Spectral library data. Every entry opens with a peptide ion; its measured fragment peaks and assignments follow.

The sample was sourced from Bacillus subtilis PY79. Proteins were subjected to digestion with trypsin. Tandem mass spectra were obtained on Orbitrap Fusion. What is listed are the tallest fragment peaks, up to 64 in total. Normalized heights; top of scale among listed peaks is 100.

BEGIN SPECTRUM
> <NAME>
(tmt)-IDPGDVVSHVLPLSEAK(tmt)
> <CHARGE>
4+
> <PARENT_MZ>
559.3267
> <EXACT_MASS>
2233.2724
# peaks
102.055/9.1 Imm-E
110.072/42.4 Imm-H
120.081/12.9
136.076/4.2
155.082/7.9 int(PG)
171.077/3.3
175.119/3.1
176.160/4.2
183.150/7.9 int(LP-CO)
189.087/9.9 int(SE-CO)
197.104/5.9 int(SH-CO)
199.072/2.9 int(SE-H2O)
211.145/3.9 int(LP)
217.082/9.4 int(SE)
225.099/5.7 int(SH)
229.155/10.8
230.171/33.6 intact tag
248.181/6.5
259.267/75.1
270.109/3.0 int(DPG)
280.166/7.7 y3-NH3++
298.177/3.0 int(PLS)
324.168/12.9 int(VSH)
329.240/3.7
343.255/5.9 b1
376.277/90.5 y1
383.230/3.6
423.236/4.9 int(VVSH)
437.252/4.0 int(SHVL)
447.314/100.0 y2
458.283/45.2 b2
473.330/5.0
492.304/10.1
576.358/23.9 y3
610.848/7.8
611.349/12.9
645.380/8.1 y4-H2O
660.362/2.9
663.390/42.8 y4
708.430/6.2
727.385/55.2 b5
736.426/9.9
791.406/4.2
800.448/8.2
826.454/33.8 b6
855.514/3.9 y6-H2O
890.499/4.5
905.492/3.1
925.522/33.7 b7
994.544/37.2 b8-H2O
1012.554/66.7 b8
1103.607/4.1
1121.619/29.9 a9
1131.603/54.5 b9-H2O
1132.708/6.2
1149.609/81.2 b9
1172.743/5.4
1231.677/4.3
1248.686/84.7 b10
1286.830/4.3
1334.776/5.0
1361.767/38.3 b11
1362.765/41.5 b11 iso1
1994.119/3.7
END SPECTRUM
Certainty: very high

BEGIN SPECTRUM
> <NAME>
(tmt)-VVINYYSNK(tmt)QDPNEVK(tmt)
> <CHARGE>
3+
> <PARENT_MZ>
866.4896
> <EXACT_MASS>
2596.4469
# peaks
136.076/2.3 Imm-Y
158.136/1.2
176.160/4.6
178.234/9.0
188.160/3.6
212.103/1.1 int(PN)
230.171/41.9 intact tag
248.181/3.5
259.268/100.0
301.245/12.6 a1
313.245/1.1
317.259/1.4
327.204/1.0 int(VIN)
329.240/22.1 b1
341.146/2.3 int(QDP)
376.277/15.5 y1
400.313/2.3 a2
428.308/19.0 b2
475.346/8.0 y2
513.400/1.6 a3
541.393/7.4 b3
601.043/1.0
601.356/1.3 int(K(tmt)QD)
604.387/2.3 y3
655.437/12.0 b4
657.358/1.3
658.359/2.3
715.398/1.9 int(NK(tmt)QD)
718.433/1.4 y4
756.951/2.0
790.507/3.5 a5
797.473/1.8 y5-H2O
802.429/3.5
815.485/47.7 y5
818.499/6.8 b5
821.494/1.1
834.981/1.6
861.153/1.7
883.985/1.9
892.496/9.1
930.510/2.1 y6
965.491/4.0
981.564/1.7 b6
982.567/1.8 b6 iso1
997.542/1.2 b13++
1029.539/1.6
1128.558/1.9
1164.988/1.1
1242.601/1.5
1243.593/4.4
1262.935/1.3
1356.687/2.7
1455.750/2.2
1539.903/3.6 b9
1625.848/5.6
1782.982/13.9 b11
2269.221/4.6 y15
2440.331/11.9
END SPECTRUM
Certainty: very high

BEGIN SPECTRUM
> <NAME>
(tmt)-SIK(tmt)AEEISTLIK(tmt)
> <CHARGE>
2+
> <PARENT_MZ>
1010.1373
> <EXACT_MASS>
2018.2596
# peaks
150.094/3.4
150.116/5.9
159.133/1.3
176.160/4.3
188.160/3.2
230.171/28.1 intact tag
248.181/7.3
259.268/100.0
289.207/1.3 a1
315.265/1.9
317.203/5.5 b1
359.250/1.3 y1-NH3
376.277/15.0 y1
402.292/1.6 a2
430.288/3.1 b2
489.362/6.3 y2
494.316/1.2
558.839/2.8 b6++
579.852/1.3
602.447/2.9 y3
615.379/3.2 b7++
649.894/2.1 b8-H2O++
687.400/1.4
700.414/3.6 b9-H2O++
703.492/1.7 y4
756.958/1.3 b10-H2O++
759.553/2.4 a3
787.547/7.8 b3
790.527/3.9 y5
795.496/1.4 y10++
852.041/1.2 y11++
858.584/3.6 b4
887.496/1.3
903.610/3.1 y6
931.080/1.2
958.543/3.2
959.633/2.1 a5
987.625/6.7 b5
1032.651/2.6 y7
1071.632/1.3
1072.624/1.6
1088.673/3.4 a6
1116.668/12.5 b6
1159.654/1.4
1161.703/1.7 y8
1201.754/2.1 a7
1214.705/1.3
1229.754/5.0 b7
1232.730/2.9 y9
1316.788/8.0 b8
1373.786/1.9
1389.835/1.4 a9
1399.825/2.1 b9-H2O
1417.834/7.9 b9
1512.906/1.7 b10-H2O
1530.916/3.1 b10
1589.984/1.2 y10
1643.999/1.5 b11
1843.142/1.9
1860.146/2.8
1861.140/3.8
1906.099/1.4
2000.250/5.1
2018.266/54.9
END SPECTRUM
Certainty: very high

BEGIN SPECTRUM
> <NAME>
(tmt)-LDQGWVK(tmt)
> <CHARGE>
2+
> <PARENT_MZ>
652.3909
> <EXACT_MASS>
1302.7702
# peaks
110.071/9.1
120.081/4.0
136.076/1.6
171.092/1.4
175.119/2.6
176.160/3.9
178.231/4.5
188.160/2.7
191.049/2.3
212.103/1.0
218.150/1.2
230.170/28.4 intact tag
248.181/28.8
259.111/2.0
259.266/100.0
301.244/1.2
304.133/1.0
315.177/1.2
315.260/3.6 a1
329.239/1.1
335.214/1.3
343.255/2.7 b1
365.239/1.1
376.276/16.5 y1
447.312/1.2
458.282/7.4 b2
475.346/4.7 y2
492.268/1.1
575.376/1.1
576.393/1.3
586.341/1.9 b3
588.275/1.3
588.357/1.1
598.321/1.1
615.364/1.1 a4
633.377/1.0
643.364/3.6 b4
649.388/1.4
661.430/1.7 y3
718.446/2.3 y4
746.463/2.0
801.449/4.3 a5
816.495/1.2
829.448/4.9 b5
846.506/3.0 y5
883.515/1.5
900.510/1.0
928.510/3.1 b6
946.518/1.4
961.536/3.1 y6
1074.618/1.9
1128.630/1.9
1145.645/20.1
1146.488/2.7
1165.563/1.5
1195.967/2.1
1249.390/1.0
END SPECTRUM
Certainty: very high